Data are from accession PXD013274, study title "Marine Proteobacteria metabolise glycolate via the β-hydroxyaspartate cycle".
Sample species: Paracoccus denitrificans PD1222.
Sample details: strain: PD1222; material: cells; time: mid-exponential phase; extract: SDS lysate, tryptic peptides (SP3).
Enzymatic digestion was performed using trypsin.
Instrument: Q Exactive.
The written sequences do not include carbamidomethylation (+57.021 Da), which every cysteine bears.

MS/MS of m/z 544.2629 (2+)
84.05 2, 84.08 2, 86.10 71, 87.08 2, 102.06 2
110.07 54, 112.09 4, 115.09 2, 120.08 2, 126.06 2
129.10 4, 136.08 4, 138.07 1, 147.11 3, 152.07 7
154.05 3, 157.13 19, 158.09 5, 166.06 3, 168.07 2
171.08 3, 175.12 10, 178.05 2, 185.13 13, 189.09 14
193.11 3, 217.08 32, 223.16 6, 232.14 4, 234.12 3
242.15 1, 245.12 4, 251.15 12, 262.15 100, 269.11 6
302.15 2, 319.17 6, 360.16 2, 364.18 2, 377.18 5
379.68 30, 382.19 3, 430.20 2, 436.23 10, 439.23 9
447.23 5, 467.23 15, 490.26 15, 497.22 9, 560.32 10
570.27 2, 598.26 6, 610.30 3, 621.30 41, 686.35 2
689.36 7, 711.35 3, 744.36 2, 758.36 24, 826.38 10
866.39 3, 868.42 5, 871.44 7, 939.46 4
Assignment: SELHMLDSR [99%]
Backbone bonds with an ion: 7 of 8 | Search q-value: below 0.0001 | Taxon: Paracoccus denitrificans | Precursor neutral mass: 1086.511 Da | Order not fixed by the main ion series: S1-E2
Peak annotations:
- 84.05: immonium E-H2O
- 86.10: immonium L/I
- 102.06: immonium E
- 110.07: immonium H
- 112.09: immonium R-NH3
- 158.09: y1-NH3
- 175.12: y1
- 189.09: a2
- 217.08: b2
- 223.16: int(LH-CO)
- 245.12: y2-NH3
- 251.15: int(LH)
- 262.15: y2
- 269.11: int(HM)
- 360.16: y3-NH3
- 377.18: y3
- 379.68: y6++
- 382.19: int(LHM)
- 436.23: y7++
- 439.23: a4
- 467.23: b4
- 490.26: y4
- 497.22: int(HMLD)
- 570.27: a5
- 598.26: b5
- 621.30: y5
- 711.35: b6
- 758.36: y6
- 826.38: b7
- 871.44: y7